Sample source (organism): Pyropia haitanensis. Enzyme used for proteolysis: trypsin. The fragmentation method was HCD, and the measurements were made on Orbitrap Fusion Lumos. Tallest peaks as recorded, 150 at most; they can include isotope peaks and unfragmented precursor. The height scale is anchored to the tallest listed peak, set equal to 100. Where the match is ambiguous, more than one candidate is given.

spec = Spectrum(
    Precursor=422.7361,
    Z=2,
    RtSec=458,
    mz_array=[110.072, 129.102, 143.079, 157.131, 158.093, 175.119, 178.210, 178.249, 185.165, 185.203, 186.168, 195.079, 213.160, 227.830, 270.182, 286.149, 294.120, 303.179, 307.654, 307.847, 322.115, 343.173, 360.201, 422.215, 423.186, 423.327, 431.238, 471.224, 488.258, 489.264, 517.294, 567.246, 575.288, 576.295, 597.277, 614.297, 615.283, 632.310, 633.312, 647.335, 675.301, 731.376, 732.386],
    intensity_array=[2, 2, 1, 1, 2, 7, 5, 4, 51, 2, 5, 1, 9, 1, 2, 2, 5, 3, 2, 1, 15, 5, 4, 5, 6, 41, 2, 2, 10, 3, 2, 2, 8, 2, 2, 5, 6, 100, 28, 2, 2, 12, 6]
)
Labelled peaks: 175.12 = y1, 303.18 = y3, 360.20 = y4, 431.24 = y5, 488.26 = y6, 575.29 = y7, 632.31 = y8, 731.38 = y9, 213.16 = b2, 270.18 = b3, 158.09 = y1-17, 286.15 = y3-17, 343.17 = y4-17, 471.22 = y6-17, 614.30 = y8-18, 615.28 = y8-17, 307.65 = y8-18^2, 185.17 = a2, 186.17 = a2+i, 489.26 = y6+i, 576.30 = y7+i, 633.31 = y8+i, 732.39 = y9+i
Leading candidate: LVGSGAGGAR
P(correct): 99%
Competing matches: none
PTMs: none; Calculated mass: 843.4563 Da; Matched intensity: 73%; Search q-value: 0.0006; Observed mass: 843.458 Da; Stretches of unproven order: G8-A9